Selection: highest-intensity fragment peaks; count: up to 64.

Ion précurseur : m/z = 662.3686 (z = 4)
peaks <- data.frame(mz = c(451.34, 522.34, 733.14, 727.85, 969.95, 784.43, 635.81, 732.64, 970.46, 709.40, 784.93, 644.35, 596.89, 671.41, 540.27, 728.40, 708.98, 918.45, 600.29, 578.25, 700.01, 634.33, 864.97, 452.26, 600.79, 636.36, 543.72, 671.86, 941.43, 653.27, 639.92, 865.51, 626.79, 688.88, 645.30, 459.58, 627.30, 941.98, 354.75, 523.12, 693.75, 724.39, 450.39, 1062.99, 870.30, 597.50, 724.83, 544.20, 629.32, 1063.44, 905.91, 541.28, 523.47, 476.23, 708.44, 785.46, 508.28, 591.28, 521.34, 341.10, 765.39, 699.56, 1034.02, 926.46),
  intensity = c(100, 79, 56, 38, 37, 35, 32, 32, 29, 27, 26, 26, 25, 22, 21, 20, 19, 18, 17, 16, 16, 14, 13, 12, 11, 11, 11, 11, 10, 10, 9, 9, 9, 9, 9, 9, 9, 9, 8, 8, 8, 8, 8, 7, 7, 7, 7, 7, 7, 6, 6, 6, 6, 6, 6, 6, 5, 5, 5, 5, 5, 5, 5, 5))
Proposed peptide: (+304.21)-SWPDQPALAALLQDAGWAK(+304.21) (0.99)
Formula: C110[13C]14H190N26[15N]4O33; Theoretical neutral mass: 2645.4463 Da; Explained intensity: 52%; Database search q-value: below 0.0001; Protein match: Demethylmenaquinone methyltransferase (menG, A0A291QDY9); Protein's organism: Streptomyces formicae
What each peak is:
451.34,y1+
522.34,y2+
708.44,y3+
354.75,y3++
765.39,y4+
476.23,y6++
540.27,y7++
596.89,y8++
653.27,y9++
688.88,y10++
724.39,y11++
864.97,y14++
578.25,b2+
918.45,b5+
635.81,b9++
671.41,b10++
727.85,b11++
784.43,b12++
905.91,b14++
941.43,b15++
969.95,b16++
1062.99,b17++
626.79,b9-H2O++
452.26,y1+ 13C

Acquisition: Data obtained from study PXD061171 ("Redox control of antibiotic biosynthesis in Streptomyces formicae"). Sample species: Streptomyces formicae. The study examines how the formicamycin biosynthetic gene cluster in Streptomyces formicae is regulated by its pathway-specific regulators, including the redox-sensitive MarR-family repressor ForJ. Whole-cell proteomics compared wild type with a forJ deletion mutant grown on solid medium, using TMT16plex multiplexing with high-pH reversed-phase fractionation. Recorded for this sample: material: whole-cell biomass; medium: SFM agar; time: 5 days growth. For digestion, trypsin was used. Data were collected with CID fragmentation on Orbitrap Eclipse. MS2 resolution: low (0.5 m/z tolerance).